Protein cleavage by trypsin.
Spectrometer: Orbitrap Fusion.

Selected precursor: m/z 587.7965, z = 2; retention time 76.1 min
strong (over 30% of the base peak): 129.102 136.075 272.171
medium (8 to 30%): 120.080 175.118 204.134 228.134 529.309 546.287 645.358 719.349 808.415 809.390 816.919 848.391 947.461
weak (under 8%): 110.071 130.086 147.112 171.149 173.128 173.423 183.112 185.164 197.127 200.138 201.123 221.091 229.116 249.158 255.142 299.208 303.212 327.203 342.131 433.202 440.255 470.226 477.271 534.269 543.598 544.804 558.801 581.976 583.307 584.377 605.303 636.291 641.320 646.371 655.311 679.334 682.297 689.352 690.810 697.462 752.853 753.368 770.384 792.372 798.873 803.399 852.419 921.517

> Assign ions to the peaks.
175.12: y1+ +R, 272.17: y2+ +P, 534.27: y4+ +FD, 605.30: y5+ +A, 719.35: y6+ +N, 848.39: y7+ +E, 947.46: y8+ +V, 228.13: b3+ +AGV, 327.20: b4+ +V, 641.32: b7+ +ENA, 255.14: y2-NH3+, 770.38: b8-H2O+, 200.14: a3+, 299.21: a4+, 120.08: imm(F)

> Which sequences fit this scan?
AGVVENAFDPR
Confidence: almost certain